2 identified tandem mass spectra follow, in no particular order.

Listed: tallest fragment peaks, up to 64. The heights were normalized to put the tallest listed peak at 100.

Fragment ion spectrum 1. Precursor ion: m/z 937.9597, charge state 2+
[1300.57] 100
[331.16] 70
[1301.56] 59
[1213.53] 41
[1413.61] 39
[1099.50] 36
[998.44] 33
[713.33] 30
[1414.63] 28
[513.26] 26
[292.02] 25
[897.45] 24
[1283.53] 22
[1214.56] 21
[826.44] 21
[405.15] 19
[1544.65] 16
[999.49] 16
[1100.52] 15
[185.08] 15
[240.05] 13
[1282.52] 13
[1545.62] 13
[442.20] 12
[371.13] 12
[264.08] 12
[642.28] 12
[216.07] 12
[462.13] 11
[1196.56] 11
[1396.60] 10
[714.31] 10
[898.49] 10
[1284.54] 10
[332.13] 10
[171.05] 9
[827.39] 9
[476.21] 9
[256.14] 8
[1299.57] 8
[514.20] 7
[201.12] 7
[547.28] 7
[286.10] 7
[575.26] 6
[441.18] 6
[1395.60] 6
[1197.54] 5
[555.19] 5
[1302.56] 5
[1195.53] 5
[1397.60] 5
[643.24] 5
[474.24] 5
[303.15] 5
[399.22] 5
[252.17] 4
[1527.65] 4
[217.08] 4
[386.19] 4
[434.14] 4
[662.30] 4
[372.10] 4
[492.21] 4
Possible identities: {"AVC[Carbamidomethyl]MLSNTTAIAEAWAR[Label:13C(6)15N(4)]": "99%"}
Modified residues: carbamidomethylation on C3 and a heavy SILAC label on R17
Chemical formula: C73[13C]6H129N19[15N]4O25S2
Mass error: -0.3 ppm
Stretches of unproven order: A1-V2
Explained peaks: 185.08 = y1, 256.14 = y2, 442.20 = y3, 513.26 = y4, 642.28 = y5, 713.33 = y6, 826.44 = y7, 897.45 = y8, 998.44 = y9, 1099.50 = y10, 1213.53 = y11, 1300.57 = y12, 1413.61 = y13, 1544.65 = y14, 171.05 = b2, 331.16 = b3, 462.13 = b4, 575.26 = b5, 662.30 = b6, 1195.53 = y11-H2O, 1196.56 = y11-NH3, 1282.52 = y12-H2O, 1283.53 = y12-NH3, 1395.60 = y13-H2O, 1396.60 = y13-NH3, 1527.65 = y14-NH3, 303.15 = a3, 434.14 = a4, 547.28 = a5, 514.20 = y4 isotope, 643.24 = y5 isotope, 714.31 = y6 isotope, 827.39 = y7 isotope, 898.49 = y8 isotope, 999.49 = y9 isotope, 1100.52 = y10 isotope, 1197.54 = y11-NH3 isotope, 1214.56 = y11 isotope, 1284.54 = y12-NH3 isotope, 1301.56 = y12 isotope, 1397.60 = y13-NH3 isotope, 1414.63 = y13 isotope, 1545.62 = y14 isotope

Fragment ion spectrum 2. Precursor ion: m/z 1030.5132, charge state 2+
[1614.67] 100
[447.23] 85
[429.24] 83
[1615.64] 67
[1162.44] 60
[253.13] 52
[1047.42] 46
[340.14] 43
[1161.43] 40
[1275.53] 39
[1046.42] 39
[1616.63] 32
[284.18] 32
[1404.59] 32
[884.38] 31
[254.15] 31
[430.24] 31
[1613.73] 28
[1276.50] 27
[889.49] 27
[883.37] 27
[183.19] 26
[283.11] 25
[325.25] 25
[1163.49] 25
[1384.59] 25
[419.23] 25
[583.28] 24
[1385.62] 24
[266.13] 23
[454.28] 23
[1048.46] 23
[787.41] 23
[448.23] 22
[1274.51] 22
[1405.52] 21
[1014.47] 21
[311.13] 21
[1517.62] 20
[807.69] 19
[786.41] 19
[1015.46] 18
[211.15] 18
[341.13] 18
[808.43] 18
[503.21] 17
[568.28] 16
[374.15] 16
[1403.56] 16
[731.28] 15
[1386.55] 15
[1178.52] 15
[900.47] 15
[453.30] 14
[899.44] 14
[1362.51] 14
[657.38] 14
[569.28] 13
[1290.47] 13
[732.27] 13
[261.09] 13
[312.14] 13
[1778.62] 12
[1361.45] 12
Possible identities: {"K[Label:13C(6)15N(2)]FYPLEIDYGQDEEAVK[Label:13C(6)15N(2)]": "99%"}
Modified residues: a heavy SILAC label on K1 and a heavy SILAC label on K17
Chemical formula: C82[13C]12H138N16[15N]4O31
Mass error: -0.1 ppm
Species: Homo sapiens
Stretches of unproven order: K1-F2, P4-L5, G10-Q11, A15-K17
Explained peaks: 325.25 = y3, 454.28 = y4, 583.28 = y5, 883.37 = y8, 1046.42 = y9, 1161.43 = y10, 1274.51 = y11, 1403.56 = y12, 1613.73 = y14, 807.69 = y14 2+, 284.18 = b2, 447.23 = b3, 657.38 = b5, 786.41 = b6, 899.44 = b7, 1014.47 = b8, 1362.51 = b11, 808.43 = y7-H2O, 266.13 = b2-H2O, 429.24 = b3-H2O, 419.23 = a3, 430.24 = b3-H2O isotope, 448.23 = b3 isotope

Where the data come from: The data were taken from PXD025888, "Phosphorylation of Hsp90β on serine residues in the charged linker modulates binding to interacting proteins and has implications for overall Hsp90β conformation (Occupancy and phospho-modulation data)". The sample was prepared from Homo sapiens. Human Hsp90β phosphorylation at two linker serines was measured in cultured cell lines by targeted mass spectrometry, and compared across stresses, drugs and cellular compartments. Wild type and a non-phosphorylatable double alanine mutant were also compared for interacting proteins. Measured on Orbitrap Fusion. MS2 resolution: low (0.5 m/z tolerance).